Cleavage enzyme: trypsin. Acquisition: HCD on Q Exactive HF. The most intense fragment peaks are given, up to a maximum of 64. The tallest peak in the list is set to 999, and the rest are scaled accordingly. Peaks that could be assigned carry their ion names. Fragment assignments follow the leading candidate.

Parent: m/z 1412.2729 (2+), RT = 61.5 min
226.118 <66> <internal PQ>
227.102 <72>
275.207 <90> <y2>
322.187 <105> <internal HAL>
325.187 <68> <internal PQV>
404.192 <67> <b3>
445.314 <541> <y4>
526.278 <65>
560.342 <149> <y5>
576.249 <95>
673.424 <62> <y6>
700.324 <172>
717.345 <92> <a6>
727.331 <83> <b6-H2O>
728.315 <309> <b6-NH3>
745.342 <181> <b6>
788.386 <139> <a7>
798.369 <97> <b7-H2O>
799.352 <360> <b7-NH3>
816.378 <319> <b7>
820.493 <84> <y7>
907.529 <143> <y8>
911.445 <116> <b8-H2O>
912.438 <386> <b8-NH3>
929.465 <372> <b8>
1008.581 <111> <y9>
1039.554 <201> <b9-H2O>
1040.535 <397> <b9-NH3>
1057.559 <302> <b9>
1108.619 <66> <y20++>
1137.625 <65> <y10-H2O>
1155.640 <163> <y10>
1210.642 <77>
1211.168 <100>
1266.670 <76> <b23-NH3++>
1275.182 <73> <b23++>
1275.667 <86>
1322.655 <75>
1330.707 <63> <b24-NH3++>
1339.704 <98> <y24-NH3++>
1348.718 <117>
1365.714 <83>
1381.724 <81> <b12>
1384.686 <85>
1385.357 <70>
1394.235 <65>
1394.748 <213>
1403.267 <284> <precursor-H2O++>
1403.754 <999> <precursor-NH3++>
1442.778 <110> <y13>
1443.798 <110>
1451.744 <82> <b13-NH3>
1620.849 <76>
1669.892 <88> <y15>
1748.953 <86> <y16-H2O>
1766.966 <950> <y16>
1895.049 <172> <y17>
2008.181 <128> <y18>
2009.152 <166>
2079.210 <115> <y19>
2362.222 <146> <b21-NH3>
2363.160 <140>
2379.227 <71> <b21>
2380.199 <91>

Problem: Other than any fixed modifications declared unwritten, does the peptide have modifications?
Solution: Negative.

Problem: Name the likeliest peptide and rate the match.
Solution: QFQFGHALKPQVSSIFTSFLDGLKK (confidence 0.99)

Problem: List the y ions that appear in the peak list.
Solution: y2, y4, y5, y6, y7, y8, y9, y10, y13, y15, y16, y17, y18, y19 and y20.

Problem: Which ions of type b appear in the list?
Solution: b3, b6, b7, b8, b9, b12, b21 and b23.